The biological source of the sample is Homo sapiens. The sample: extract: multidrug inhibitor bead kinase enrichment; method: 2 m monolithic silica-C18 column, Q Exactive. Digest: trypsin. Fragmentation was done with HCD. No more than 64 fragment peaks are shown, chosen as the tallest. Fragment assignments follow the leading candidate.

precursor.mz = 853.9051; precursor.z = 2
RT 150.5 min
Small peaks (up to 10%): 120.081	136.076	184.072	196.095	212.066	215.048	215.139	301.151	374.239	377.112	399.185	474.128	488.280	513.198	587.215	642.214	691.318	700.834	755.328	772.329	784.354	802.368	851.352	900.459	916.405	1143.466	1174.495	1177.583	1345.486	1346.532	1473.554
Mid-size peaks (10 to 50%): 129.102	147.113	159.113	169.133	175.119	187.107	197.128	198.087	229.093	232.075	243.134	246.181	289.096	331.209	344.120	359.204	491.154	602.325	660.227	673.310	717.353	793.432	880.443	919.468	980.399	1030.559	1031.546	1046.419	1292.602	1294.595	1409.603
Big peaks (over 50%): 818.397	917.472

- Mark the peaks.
  y1+ +K = 147.11, y2+ +V = 246.18, y4+ +GA = 374.24, y5+ +N = 488.28, y6+ +N = 602.33, y7+ +D = 717.35, y8+ +T = 818.40, y9+ +V = 917.47, y10+ +I = 1030.56, y11+ +M(ox) = 1177.58, b2+ +SV = 187.11, b3+ +N = 301.15, y1-H2O+ = 129.10, b5-NH3+ = 513.20, b6-NH3+ = 660.23, b7-H2O+ = 772.33, a2+ = 159.11, NN internal = 229.09, NND internal = 344.12, NDM(ox) internal = 377.11, NNDM(ox) internal = 491.15

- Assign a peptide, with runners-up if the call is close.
  1. SVNNDM(ox)IVTDNNGAVK: 99%
Further peaks fit a co-eluting peptide: AC(cam)GADSYEM(ox)EEDGVR, charge 2, m/z 852.83; its peaks: y1+ = 175.12, b2+ = 232.08, b3+ = 289.10, y3+ = 331.21, y7+ = 851.35, y8+ = 980.40, y9+ = 1143.47